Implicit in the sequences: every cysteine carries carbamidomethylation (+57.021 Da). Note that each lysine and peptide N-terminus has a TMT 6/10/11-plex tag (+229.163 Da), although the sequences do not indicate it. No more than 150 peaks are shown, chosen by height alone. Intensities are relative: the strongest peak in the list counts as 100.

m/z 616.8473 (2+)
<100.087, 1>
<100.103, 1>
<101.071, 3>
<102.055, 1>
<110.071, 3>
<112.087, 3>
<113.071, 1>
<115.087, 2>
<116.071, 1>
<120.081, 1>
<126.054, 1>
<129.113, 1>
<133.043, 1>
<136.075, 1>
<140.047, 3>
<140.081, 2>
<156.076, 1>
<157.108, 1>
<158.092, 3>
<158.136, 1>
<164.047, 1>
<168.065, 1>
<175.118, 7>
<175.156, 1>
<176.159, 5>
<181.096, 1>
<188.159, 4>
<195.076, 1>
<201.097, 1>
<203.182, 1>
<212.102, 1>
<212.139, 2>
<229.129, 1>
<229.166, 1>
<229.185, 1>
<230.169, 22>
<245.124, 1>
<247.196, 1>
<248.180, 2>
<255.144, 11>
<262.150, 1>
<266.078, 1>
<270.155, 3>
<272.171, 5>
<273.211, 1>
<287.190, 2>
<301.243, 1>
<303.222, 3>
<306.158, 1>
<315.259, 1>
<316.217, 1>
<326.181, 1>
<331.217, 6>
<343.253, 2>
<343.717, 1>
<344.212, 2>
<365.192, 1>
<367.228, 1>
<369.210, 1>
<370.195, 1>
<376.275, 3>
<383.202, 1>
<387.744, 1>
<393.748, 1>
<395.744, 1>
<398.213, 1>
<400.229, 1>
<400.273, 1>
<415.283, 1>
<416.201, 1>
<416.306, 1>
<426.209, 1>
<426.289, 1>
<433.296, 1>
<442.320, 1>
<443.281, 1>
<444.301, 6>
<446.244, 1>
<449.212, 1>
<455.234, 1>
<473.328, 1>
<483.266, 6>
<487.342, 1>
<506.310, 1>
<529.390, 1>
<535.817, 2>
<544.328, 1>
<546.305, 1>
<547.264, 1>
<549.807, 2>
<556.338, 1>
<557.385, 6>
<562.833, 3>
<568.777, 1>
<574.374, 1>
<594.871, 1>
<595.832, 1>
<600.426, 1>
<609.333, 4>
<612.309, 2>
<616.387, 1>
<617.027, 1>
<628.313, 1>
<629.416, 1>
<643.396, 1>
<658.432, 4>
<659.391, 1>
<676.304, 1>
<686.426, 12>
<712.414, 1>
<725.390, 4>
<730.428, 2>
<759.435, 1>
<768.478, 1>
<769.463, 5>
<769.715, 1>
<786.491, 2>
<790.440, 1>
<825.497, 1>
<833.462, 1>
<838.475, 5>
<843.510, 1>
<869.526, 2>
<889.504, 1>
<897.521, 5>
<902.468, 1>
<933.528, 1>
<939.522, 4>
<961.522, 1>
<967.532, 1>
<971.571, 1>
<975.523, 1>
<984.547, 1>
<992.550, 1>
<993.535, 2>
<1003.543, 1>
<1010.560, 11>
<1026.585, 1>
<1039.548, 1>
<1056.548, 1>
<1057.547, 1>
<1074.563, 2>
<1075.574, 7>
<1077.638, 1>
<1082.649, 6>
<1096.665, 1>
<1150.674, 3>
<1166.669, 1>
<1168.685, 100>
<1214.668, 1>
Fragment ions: y1 175.118, y2 272.171, y3 400.229, y4 547.264, y5 676.304, y7 902.468, b1 331.217, b2 444.301, b3 557.385, b4 686.426, b5 833.462, b6 961.522, y1-H2O 157.108, y1-NH3 158.092, y2-NH3 255.144, y3-NH3 383.202, y4-CH4SO 483.266, y5-CH4SO 612.309, y6-CH4SO 725.390, y7-CH4SO 838.475, b2-H2O 426.289, b5-CH4SO 769.463, b6-CH4SO 897.521, a1 303.222, a2 416.306, a3 529.390, a4 658.432, a6 933.528, Q immonium 101.071, E immonium 102.055, R-NH3 immonium 112.087, R immonium 129.113, intact tag 230.169
Leading candidate: TLLEM(ox)QPR
Confidence in the match: 99%
Close rivals: -
Modified residues: oxidation on M5 | Elemental formula: C50[13C]4H94N13[15N]O16S | Bonds covered: 7 of 7 | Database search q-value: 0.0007 | Protein match: AAA+ ATPase domain-containing protein (NEMVEDRAFT_v1g159788, A7RKK0) | Location: 4183-4190 | Taxon: Nematostella vectensis | Observed mass: 1231.680 Da | Order not fixed by the main ion series: none

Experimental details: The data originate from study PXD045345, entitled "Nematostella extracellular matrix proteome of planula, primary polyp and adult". Species of origin: Nematostella vectensis. enzyme=trypsin. Mass spectrometer used: Q Exactive.